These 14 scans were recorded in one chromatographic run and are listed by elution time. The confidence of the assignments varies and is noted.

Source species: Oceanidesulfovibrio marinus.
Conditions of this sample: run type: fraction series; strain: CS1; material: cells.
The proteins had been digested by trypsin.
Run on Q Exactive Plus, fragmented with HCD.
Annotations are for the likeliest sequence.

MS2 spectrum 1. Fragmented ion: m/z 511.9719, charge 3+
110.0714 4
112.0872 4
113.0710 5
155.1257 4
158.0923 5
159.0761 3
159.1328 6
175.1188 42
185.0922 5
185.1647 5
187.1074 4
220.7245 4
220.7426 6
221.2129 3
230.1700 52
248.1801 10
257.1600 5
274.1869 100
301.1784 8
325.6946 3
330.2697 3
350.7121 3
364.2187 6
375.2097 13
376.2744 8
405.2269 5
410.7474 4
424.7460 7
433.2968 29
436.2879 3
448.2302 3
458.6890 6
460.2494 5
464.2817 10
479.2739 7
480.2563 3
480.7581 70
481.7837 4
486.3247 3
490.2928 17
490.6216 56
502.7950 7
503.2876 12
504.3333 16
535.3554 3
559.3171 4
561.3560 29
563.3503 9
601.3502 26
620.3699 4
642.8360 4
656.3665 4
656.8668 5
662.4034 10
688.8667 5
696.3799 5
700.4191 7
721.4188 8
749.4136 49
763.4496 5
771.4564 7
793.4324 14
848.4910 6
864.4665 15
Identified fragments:
- intact tag, 230.1700
- b3++, 301.1784
- a1, 330.2697
- b4++, 350.7121
- y1, 376.2744
- y2, 433.2968
- b2, 486.3247
- y3, 504.3333
- y4, 561.3560
- b3, 601.3502
- y5, 662.4034
- b4, 700.4191
- y6, 763.4496
- b5, 771.4564
Proposed peptide: K(+229.16)QDVATTGAGK(+229.16)
Estimated probability: 90%
Other contenders: (+229.16)-KQDVATTGAGK(+229.16) - 10%
Localization is not certain.
Bond coverage: 9 of 10 | Organism: Oceanidesulfovibrio marinus | Observed mass: 1532.894 Da

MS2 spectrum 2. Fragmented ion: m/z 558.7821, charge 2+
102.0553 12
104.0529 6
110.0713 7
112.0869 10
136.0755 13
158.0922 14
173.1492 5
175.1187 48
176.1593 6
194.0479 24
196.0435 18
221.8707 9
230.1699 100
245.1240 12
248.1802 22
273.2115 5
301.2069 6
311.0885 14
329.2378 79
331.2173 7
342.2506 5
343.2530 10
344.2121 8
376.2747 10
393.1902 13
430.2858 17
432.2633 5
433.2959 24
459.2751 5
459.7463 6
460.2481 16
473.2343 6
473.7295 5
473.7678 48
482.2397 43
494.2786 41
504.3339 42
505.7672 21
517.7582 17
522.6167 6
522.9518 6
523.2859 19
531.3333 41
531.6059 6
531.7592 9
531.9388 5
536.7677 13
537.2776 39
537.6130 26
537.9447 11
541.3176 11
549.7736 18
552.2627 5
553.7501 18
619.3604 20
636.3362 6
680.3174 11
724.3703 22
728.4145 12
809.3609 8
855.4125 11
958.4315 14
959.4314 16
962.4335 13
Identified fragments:
- Imm-E, 102.0553
- Imm-M, 104.0529
- Imm-R-NH3, 112.0869
- Imm-Y, 136.0755
- y1-NH3, 158.0922
- y1, 175.1187
- intact tag, 230.1699
- y2-NH3, 245.1240
- b1, 331.2173
- y3, 393.1902
- b2, 432.2633
- precursor-H2O++, 549.7736
- b4, 724.3703
- b5, 855.4125
Proposed peptide: (+229.16)-TTYEMSR
Estimated probability: 50%
Other contenders: something else - 50%
Observed mass: 1115.550 Da

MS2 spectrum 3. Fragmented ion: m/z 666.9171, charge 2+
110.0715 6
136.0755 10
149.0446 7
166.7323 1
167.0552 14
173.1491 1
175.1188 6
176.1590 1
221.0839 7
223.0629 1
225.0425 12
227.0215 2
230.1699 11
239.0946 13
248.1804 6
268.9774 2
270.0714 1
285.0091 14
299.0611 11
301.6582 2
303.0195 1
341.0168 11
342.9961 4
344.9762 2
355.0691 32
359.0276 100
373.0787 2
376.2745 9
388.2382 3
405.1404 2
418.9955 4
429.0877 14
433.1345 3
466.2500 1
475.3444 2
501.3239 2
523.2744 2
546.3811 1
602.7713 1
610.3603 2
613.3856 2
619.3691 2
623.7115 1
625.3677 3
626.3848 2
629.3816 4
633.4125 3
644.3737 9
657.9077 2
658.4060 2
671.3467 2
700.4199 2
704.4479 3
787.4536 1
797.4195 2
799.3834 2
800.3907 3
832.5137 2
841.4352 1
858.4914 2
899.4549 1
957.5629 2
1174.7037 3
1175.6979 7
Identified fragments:
- intact tag, 230.1699
- y1, 376.2745
- b2, 388.2382
- y2, 475.3444
- b3, 501.3239
- y3, 546.3811
- precursor-H2O++, 657.9077
- precursor-NH3++, 658.4060
- b6, 787.4536
- y6, 832.5137
- b7, 858.4914
- b8, 957.5629
Proposed peptide: (+229.16)-GTLGTQAVK(+229.16)
Estimated probability: 60%
Other contenders: something else - 40%
Observed mass: 1331.820 Da

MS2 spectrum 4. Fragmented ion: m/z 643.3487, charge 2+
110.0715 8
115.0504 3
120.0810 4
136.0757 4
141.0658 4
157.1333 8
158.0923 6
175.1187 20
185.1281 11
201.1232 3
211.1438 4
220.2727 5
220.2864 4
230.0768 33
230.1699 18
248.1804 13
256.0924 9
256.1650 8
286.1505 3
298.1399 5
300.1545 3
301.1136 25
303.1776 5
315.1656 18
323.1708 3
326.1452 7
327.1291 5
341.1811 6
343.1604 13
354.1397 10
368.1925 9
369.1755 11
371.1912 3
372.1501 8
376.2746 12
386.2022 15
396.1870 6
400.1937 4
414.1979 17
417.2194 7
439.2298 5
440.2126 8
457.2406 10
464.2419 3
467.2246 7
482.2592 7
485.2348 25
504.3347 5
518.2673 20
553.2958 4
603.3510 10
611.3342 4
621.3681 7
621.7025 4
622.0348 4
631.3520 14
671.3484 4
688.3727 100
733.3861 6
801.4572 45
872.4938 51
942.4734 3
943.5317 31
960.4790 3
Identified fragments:
- b2, 115.0504
- internal-LA-CO, 157.1333
- y1-NH3, 158.0923
- y1, 175.1187
- internal-LA, 185.1281
- b3, 230.0768
- internal-LAA, 256.1650
- y2-NH3, 286.1505
- internal-DLA, 300.1545
- y2, 303.1776
- a4, 315.1656
- b4, 343.1604
- internal-DLAA, 371.1912
- a5, 386.2022
- b5-H2O, 396.1870
- y3-NH3, 400.1937
- b5, 414.1979
- y3, 417.2194
- a6, 457.2406
- b6-H2O, 467.2246
- b6, 485.2348
- y4, 518.2673
- y5, 631.3520
- y6-NH3, 671.3484
- y6, 688.3727
- y7, 801.4572
- y8, 872.4938
- y9, 943.5317
Proposed peptide: GGDLAAIGITNQR
Estimated probability: 99%
Bond coverage: 11 of 12 | Organism: Oceanidesulfovibrio marinus | Observed mass: 1284.683 Da

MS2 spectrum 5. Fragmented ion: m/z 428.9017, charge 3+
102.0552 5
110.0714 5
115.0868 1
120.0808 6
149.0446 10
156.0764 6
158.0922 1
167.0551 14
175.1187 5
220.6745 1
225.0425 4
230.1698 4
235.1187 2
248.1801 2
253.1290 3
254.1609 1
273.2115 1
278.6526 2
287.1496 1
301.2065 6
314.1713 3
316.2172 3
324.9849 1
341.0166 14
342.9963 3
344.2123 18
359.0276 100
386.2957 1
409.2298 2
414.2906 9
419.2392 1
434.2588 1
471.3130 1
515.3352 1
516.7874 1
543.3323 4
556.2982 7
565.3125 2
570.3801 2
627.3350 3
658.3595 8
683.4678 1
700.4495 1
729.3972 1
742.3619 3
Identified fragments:
- Imm-E, 102.0552
- Imm-H, 110.0714
- Imm-F, 120.0808
- y1, 156.0764
- intact tag, 230.1698
- y2-H2O, 235.1187
- y2, 253.1290
- a1, 273.2115
- y4++, 278.6526
- b1, 301.2065
- y5++, 314.1713
- a2, 386.2957
- y3, 409.2298
- b2, 414.2906
- a3, 515.3352
- b7++, 516.7874
- b3, 543.3323
- y4, 556.2982
- b8++, 565.3125
- y5, 627.3350
- b4, 658.3595
- b5, 729.3972
- y6, 742.3619
Proposed peptide: (+229.16)-ALEDAFRPH
Estimated probability: 99%
Bond coverage: 8 of 8 | Observed mass: 1283.683 Da

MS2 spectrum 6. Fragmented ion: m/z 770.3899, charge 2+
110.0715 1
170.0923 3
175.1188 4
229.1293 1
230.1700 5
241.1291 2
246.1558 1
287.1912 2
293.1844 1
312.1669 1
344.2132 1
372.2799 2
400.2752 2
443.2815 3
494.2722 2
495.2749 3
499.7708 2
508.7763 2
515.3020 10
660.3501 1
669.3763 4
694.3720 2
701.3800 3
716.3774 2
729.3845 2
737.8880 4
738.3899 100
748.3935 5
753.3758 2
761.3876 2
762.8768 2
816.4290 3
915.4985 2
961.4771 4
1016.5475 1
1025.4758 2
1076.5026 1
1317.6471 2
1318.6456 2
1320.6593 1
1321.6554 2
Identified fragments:
- y1, 175.1188
- y2-NH3, 229.1293
- intact tag, 230.1700
- y2, 246.1558
- b1, 287.1912
- a2, 372.2799
- b2, 400.2752
- b3, 515.3020
- y6-CH4SO, 660.3501
- b5-H2O, 669.3763
- precursor-CH4SO++, 738.3899
- precursor-H2O++, 761.3876
- b6, 816.4290
- b7, 915.4985
- y9-CH4SO, 961.4771
- b8, 1016.5475
- y9, 1025.4758
- y10-CH4SO, 1076.5026
Proposed peptide: (+229.16)-GIDTAEVTM(+15.99)MAR
Estimated probability: 50%
Other contenders: (+229.16)-GIDTAEVTMM(+15.99)AR - 50%
Localization is not certain.
Organism: Oceanidesulfovibrio marinus | Observed mass: 1538.765 Da

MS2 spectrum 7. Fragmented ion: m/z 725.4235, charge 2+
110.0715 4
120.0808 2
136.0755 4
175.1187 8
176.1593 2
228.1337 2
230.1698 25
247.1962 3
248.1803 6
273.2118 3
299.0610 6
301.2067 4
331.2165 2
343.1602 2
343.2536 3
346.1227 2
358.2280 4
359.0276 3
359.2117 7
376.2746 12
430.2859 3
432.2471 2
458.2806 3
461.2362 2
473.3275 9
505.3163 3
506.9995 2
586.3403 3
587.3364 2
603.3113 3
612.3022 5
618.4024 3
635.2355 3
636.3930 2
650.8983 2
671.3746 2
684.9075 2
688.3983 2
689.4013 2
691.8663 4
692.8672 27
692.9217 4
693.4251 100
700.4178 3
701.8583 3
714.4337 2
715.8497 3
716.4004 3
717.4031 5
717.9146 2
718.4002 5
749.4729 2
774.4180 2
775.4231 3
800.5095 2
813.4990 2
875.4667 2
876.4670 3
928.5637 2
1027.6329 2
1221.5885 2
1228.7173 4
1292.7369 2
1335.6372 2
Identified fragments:
- intact tag, 230.1698
- a1, 331.2165
- b1, 359.2117
- y1, 376.2746
- a2, 430.2859
- b2, 458.2806
- y2, 505.3163
- b3, 586.3403
- y3, 618.4024
- precursor-CH4SO++, 693.4251
- y5-CH4SO, 800.5095
- y6-CH4SO, 928.5637
- y7-CH4SO, 1027.6329
Proposed peptide: (+229.16)-EVQM(+15.99)VLQ(+0.98)K(+229.16)
Estimated probability: 75%
Other contenders: something else - 25%
Observed mass: 1448.832 Da

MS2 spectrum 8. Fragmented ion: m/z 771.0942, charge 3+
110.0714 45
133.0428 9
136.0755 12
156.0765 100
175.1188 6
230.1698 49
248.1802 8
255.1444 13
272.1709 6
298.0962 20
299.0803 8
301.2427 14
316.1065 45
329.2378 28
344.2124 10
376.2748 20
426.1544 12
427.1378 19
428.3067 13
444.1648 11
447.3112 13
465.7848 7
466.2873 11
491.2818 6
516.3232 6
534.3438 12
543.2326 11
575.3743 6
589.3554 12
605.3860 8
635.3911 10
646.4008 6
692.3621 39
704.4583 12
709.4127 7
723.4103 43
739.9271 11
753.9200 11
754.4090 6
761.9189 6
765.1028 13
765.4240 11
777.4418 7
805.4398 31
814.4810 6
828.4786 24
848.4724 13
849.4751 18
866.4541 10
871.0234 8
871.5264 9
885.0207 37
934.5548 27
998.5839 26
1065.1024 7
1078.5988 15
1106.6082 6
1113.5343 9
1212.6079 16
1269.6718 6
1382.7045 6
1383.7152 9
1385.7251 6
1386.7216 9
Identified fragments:
- Imm-H, 110.0714
- Imm-C(cam), 133.0428
- y1, 156.0765
- intact tag, 230.1698
- y2-H2O, 298.0962
- y2, 316.1065
- b1, 344.2124
- y3-H2O, 426.1544
- y3-NH3, 427.1378
- y3, 444.1648
- b2, 491.2818
- y4, 543.2326
- b4, 692.3621
- b9++, 723.4103
- y11++, 753.9200
- a5, 777.4418
- b5, 805.4398
- b11++, 828.4786
- y7, 866.4541
- b12++, 885.0207
- b13++, 934.5548
- b14++, 998.5839
- b15++, 1078.5988
Proposed peptide: (+229.16)-NFSNLPGEK(+229.16)PLLVQC(+57.02)H
Estimated probability: 99%
Bond coverage: 10 of 15 | Observed mass: 2310.261 Da

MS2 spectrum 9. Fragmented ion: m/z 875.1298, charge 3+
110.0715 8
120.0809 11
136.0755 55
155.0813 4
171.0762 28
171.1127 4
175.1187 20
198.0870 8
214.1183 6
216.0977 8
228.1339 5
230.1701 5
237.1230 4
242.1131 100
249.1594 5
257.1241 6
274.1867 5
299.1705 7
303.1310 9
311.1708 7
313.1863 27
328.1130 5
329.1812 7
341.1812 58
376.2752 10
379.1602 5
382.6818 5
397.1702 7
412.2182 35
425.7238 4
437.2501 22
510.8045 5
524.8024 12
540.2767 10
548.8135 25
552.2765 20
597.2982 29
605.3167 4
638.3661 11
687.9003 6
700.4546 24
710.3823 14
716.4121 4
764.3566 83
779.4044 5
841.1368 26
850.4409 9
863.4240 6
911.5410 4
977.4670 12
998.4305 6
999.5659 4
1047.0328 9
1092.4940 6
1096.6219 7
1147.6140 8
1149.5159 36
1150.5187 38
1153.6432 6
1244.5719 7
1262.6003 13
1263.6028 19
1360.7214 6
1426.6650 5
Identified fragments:
- Imm-F, 120.0809
- Imm-Y, 136.0755
- intact tag, 230.1701
- y1, 376.2752
- y9++, 548.8135
- b3, 605.3167
- y5, 700.4546
- b6, 998.4305
- y8, 999.5659
- y9, 1096.6219
- y10, 1153.6432
- b8, 1244.5719
Proposed peptide: (+229.16)-EVM(+15.99)YN(+0.98)DFVIIGPPSDPAGVK(+229.16)
Estimated probability: 75%
Other contenders: something else - 25%
Observed mass: 2622.368 Da

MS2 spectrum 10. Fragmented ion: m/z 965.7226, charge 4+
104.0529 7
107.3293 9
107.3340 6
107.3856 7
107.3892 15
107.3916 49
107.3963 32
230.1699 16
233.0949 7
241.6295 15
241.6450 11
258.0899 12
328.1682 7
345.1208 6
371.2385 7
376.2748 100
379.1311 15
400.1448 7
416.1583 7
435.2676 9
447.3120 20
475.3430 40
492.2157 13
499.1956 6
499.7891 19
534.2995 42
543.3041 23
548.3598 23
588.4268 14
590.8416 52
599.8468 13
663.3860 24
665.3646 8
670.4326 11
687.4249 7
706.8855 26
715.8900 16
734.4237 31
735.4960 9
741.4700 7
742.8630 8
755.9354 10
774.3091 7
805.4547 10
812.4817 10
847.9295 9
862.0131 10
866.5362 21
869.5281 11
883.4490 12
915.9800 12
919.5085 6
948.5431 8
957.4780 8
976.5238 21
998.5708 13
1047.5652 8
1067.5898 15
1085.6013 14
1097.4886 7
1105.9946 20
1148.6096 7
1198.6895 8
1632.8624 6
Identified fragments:
- Imm-M, 104.0529
- intact tag, 230.1699
- internal-PC(+57.02)S, 345.1208
- y1, 376.2748
- internal-APC(+57.02)S, 416.1583
- y2, 447.3120
- y3, 548.3598
- y4, 663.3860
- b4, 670.4326
- y5, 734.4237
- b5, 741.4700
- y6, 805.4547
- b6, 869.5281
- y7, 919.5085
- y8, 976.5238
- b7, 998.5708
- y9, 1047.5652
- b8-H2O, 1067.5898
- b8, 1085.6013
- y20-NH3++, 1097.4886
- y20++, 1105.9946
- y10, 1148.6096
- b9, 1198.6895
Proposed peptide: (+229.16)-LVLDAQESLMTM(+15.99)APC(+57.02)SATAADC(+57.02)ETAGNAADTAK(+229.16) picked at isotope +1
Estimated probability: 85%
Other contenders: something else - 15%
Bond coverage: 17 of 32 | Organism: Oceanidesulfovibrio marinus | Observed mass: 3858.861 Da (M+1 peak)

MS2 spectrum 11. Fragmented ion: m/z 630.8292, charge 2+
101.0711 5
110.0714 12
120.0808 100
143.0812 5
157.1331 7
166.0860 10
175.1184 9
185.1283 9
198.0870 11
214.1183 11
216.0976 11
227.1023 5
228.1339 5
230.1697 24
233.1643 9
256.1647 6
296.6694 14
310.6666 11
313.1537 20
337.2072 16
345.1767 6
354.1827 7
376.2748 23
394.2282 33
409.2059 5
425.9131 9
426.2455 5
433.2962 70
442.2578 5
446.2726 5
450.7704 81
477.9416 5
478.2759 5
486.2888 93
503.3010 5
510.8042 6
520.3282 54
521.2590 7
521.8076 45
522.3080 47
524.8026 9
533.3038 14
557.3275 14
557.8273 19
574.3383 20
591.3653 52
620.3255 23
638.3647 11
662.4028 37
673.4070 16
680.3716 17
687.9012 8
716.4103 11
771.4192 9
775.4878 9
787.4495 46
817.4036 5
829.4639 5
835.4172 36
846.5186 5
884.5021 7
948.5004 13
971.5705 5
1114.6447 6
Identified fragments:
- Imm-Q, 101.0711
- Imm-F, 120.0808
- y1, 166.0860
- intact tag, 230.1697
- y2, 313.1537
- b3, 521.2590
- b4, 620.3255
- b6-CH4SO, 771.4192
- b6-H2O, 817.4036
- b6, 835.4172
- b7-CH4SO, 884.5021
- b7, 948.5004
Proposed peptide: (+229.16)-M(+15.99)SGVSQLFF
Estimated probability: 80%
Other contenders: something else - 20%
Observed mass: 1259.644 Da

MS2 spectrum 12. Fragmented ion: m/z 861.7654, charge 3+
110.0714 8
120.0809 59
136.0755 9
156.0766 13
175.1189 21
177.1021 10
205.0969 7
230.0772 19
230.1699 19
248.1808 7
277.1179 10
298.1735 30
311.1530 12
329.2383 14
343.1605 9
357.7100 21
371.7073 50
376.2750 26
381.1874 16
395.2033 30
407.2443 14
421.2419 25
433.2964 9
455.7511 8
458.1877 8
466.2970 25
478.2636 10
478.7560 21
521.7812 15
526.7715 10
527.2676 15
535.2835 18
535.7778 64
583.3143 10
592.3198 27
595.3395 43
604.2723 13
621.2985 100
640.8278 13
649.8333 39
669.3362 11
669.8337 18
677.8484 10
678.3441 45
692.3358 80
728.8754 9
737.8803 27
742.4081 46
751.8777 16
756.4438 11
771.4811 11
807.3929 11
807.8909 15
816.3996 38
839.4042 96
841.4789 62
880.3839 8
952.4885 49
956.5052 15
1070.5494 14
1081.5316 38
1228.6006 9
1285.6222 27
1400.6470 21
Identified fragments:
- Imm-H, 110.0714
- Imm-F, 120.0809
- Imm-Y, 136.0755
- y1, 175.1189
- internal-GF-CO, 177.1021
- internal-GF, 205.0969
- internal-N(+0.98)N, 230.0772
- intact tag, 230.1699
- internal-EF, 277.1179
- b3++, 298.1735
- y5++, 311.1530
- b1, 329.2383
- internal-N(+0.98)NL, 343.1605
- b4++, 371.7073
- y3, 395.2033
- b5++, 421.2419
- internal-N(+0.98)NLD, 458.1877
- b2, 466.2970
- b6++, 478.7560
- b7-H2O++, 526.7715
- b7-NH3++, 527.2676
- b7++, 535.7778
- b8-H2O++, 583.3143
- b8++, 592.3198
- b3, 595.3395
- y5-NH3, 604.2723
- y5, 621.2985
- b9-H2O++, 640.8278
- b9++, 649.8333
- b10-H2O++, 669.3362
- b10-NH3++, 669.8337
- b10++, 678.3441
- y6, 692.3358
- b4, 742.4081
- b11++, 751.8777
- b12-H2O++, 807.3929
- b12-NH3++, 807.8909
- b12++, 816.3996
- y7, 839.4042
- b5, 841.4789
- y8, 952.4885
- b6, 956.5052
- b7, 1070.5494
- y9, 1081.5316
- y10, 1228.6006
- y11, 1285.6222
- y12, 1400.6470
Proposed peptide: (+229.16)-VHEFVN(+0.98)NLDGFELFAPEGYR
Estimated probability: 90%
Other contenders: (+229.16)-VHEFVNN(+0.98)LDGFELFAPEGYR - 5%
Localization is not certain.
Bond coverage: 17 of 19 | Organism: Oceanidesulfovibrio marinus | Observed mass: 2582.274 Da

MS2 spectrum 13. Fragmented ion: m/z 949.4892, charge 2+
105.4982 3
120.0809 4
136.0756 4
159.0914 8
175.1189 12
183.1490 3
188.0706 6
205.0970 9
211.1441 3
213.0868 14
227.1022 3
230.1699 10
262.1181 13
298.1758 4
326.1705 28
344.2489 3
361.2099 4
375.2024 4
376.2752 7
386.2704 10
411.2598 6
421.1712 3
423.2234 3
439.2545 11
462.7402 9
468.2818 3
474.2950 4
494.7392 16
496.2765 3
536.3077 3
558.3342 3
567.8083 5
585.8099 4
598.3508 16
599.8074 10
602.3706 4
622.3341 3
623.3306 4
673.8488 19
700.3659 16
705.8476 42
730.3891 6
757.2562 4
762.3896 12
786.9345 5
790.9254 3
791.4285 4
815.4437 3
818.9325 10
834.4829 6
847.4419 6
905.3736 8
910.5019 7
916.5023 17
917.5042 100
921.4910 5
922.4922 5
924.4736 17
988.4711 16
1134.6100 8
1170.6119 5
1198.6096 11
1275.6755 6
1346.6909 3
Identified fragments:
- Imm-W, 159.0914
- y1, 205.0970
- intact tag, 230.1699
- y2, 262.1181
- internal-DPI, 326.1705
- y3, 375.2024
- b1, 386.2704
- internal-DPIP, 423.2234
- internal-IPDI, 439.2545
- internal-PDILG, 496.2765
- internal-PIPDI, 536.3077
- b3, 598.3508
- b8++, 599.8074
- y6, 700.3659
- b10++, 705.8476
- b11++, 762.3896
- b12++, 818.9325
- b13++, 847.4419
- y8, 910.5019
- b6-CH4SO, 924.4736
- b6, 988.4711
- b8-CH4SO, 1134.6100
- a8, 1170.6119
- b8, 1198.6096
- b10-CH4SO, 1346.6909
Proposed peptide: (+229.16)-RPDQM(+15.99)DPIPDILGW
Estimated probability: 99%
Bond coverage: 8 of 13 | Organism: Oceanidesulfovibrio marinus | Observed mass: 1896.964 Da

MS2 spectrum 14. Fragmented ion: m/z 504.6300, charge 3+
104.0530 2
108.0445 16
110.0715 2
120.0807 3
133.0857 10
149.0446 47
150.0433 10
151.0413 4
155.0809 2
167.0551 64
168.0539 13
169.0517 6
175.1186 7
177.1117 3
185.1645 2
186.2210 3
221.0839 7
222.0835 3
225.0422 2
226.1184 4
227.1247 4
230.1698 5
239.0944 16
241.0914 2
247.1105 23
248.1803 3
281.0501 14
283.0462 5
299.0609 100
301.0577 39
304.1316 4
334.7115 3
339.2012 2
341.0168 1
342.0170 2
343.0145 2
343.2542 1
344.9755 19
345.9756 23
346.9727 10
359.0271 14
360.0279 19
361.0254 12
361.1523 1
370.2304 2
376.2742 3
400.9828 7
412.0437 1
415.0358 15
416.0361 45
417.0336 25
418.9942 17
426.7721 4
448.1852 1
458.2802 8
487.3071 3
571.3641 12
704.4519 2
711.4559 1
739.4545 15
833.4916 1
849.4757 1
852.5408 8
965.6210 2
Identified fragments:
- Imm-M, 104.0530
- intact tag, 230.1698
- y2, 247.1105
- y3, 304.1316
- b1, 343.2542
- y4, 361.1523
- y5, 448.1852
- b2, 458.2802
- b3, 571.3641
- a5, 711.4559
- b5, 739.4545
- b6, 852.5408
- b7, 965.6210
Proposed peptide: (+229.16)-LDIPAILVSGGPM
Estimated probability: 90%
Bond coverage: 10 of 12 | Organism: Oceanidesulfovibrio marinus | Observed mass: 1510.868 Da